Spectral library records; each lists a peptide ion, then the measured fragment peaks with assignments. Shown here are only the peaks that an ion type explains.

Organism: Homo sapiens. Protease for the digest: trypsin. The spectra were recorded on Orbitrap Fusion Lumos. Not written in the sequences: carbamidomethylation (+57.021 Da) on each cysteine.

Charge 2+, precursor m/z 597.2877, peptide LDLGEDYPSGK
'852.377': 1.00 (y_8); '388.221': 0.77 (y_4); '229.119': 0.48 (b_2); '129.103': 0.45 (y_1-H2O); '1080.486': 0.43 (y_10)
'965.462': 0.42 (y_9); '204.135': 0.42 (y_2); '201.124': 0.38 (a_2); '551.284': 0.29 (y_5); '666.313': 0.23 (y_6)
'795.356': 0.21 (y_7); '948.430': 0.21 (y_9-NH3); '186.124': 0.18 (y_2-H2O); '147.113': 0.15 (y_1); '130.087': 0.13 (y_1-NH3)
'1062.481': 0.10 (y_10-H2O)
P(correct): 0.99

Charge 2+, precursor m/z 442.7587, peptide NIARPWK
'657.386': 1.00 (y_5); '200.140': 0.93 (a_2); '430.246': 0.13 (y_3); '147.113': 0.12 (y_1); '586.344': 0.09 (y_4)
'455.274': 0.08 (b_4); '129.103': 0.08 (y_1-H2O); '770.473': 0.07 (y_6); '130.086': 0.06 (y_1-NH3); '228.135': 0.06 (b_2)
'299.173': 0.06 (b_3); '640.354': 0.05 (y_5-NH3); '434.249': 0.05 (parent-NH3^2); '159.091': 0.04 (imm W)
P(correct): 0.98

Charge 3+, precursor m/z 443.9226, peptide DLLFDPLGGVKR
'201.124': 1.00 (a_2); '363.736': 0.71 (y_7^2); '726.464': 0.56 (y_7); '516.327': 0.45 (y_5); '229.119': 0.24 (b_2)
'841.487': 0.18 (y_8); '629.411': 0.17 (y_6); '421.250': 0.14 (y_8^2); '120.081': 0.14 (imm F); '175.120': 0.08 (y_1)
P(correct): 0.99